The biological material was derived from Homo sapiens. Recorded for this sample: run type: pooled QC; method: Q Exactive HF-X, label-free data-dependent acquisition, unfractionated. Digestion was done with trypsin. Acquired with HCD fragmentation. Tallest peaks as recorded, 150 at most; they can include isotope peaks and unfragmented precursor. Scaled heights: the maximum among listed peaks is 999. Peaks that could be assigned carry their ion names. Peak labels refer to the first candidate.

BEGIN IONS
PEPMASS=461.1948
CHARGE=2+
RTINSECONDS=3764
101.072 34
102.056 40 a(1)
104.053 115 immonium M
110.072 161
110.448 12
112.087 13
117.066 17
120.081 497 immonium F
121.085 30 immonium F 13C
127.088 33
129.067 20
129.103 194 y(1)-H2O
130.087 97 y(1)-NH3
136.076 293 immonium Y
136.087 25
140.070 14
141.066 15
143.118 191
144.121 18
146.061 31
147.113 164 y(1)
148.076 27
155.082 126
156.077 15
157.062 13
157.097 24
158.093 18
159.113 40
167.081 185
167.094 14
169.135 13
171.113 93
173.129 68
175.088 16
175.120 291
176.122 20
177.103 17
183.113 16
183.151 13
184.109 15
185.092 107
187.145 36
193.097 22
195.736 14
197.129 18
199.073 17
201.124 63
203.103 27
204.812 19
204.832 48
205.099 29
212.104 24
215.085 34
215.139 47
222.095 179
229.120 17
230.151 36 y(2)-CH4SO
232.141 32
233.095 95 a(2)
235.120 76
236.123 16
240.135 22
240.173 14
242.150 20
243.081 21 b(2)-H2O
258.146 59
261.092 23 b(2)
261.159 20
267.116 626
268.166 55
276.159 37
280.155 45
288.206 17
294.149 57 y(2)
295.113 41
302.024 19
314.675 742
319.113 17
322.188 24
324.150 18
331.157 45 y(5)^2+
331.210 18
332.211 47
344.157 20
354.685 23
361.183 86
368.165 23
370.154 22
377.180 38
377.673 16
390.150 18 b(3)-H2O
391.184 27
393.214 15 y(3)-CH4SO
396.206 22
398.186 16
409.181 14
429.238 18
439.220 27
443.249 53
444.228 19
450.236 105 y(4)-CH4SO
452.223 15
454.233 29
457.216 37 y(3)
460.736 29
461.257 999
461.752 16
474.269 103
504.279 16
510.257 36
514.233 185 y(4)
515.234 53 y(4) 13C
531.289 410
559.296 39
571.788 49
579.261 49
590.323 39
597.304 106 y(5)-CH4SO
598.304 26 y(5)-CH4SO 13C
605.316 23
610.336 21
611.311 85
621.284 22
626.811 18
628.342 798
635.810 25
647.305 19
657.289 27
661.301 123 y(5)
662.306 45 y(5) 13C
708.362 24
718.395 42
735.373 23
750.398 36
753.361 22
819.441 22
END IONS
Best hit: EMFGYM[+15.9949]K
Match probability: 98%
Modifications: oxidation on M6; Theoretical neutral mass: 920.3772 Da; Mass error: -2.3 ppm; Bonds covered: 5 of 6; Neutral mass: 920.375 Da; Stretches of unproven order: E1-M2